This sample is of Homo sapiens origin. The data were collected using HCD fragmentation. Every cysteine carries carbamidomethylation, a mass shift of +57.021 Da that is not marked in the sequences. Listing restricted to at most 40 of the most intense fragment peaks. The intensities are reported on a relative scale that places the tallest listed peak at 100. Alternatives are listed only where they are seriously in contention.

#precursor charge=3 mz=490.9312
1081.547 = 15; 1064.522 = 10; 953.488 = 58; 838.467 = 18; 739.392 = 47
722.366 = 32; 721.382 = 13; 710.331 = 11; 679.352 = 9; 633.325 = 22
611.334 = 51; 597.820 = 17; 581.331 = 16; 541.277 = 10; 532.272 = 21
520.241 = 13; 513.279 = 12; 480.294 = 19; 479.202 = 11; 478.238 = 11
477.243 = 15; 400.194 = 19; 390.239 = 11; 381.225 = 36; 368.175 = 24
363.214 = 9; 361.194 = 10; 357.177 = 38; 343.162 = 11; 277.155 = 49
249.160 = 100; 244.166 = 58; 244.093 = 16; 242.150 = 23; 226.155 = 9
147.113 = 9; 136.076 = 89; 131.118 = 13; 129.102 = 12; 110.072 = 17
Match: IYLQDVQMVHPK (99%)
Chemical formula: C67H107N17O18S
Error: +1.2 ppm
Matched intensity: 88%
Protein match: GLIPR1-like protein 2 (GLIPR1L2, Q4G1C9)
Residues whose order the peaks leave open: none
Interpreted peaks: {"147.113": "y1", "244.166": "y2", "381.225": "y3", "480.294": "y4", "611.334": "y5", "739.392": "y6", "838.467": "y7", "953.488": "y8", "477.243": "y8++", "1081.547": "y9", "541.277": "y9++", "597.820": "y10++", "679.352": "y11++", "277.155": "b2", "390.239": "b3", "633.325": "b5", "129.102": "y1-H2O", "226.155": "y2-H2O", "363.214": "y3-H2O", "722.366": "y6-NH3", "1064.522": "y9-NH3", "532.272": "y9-H2O++", "249.160": "a2", "242.150": "int LQ", "244.093": "int QD", "343.162": "int QDV", "357.177": "int LQD", "368.175": "int MVH", "520.241": "int YLQD", "110.072": "Imm-H", "136.076": "Imm-Y"}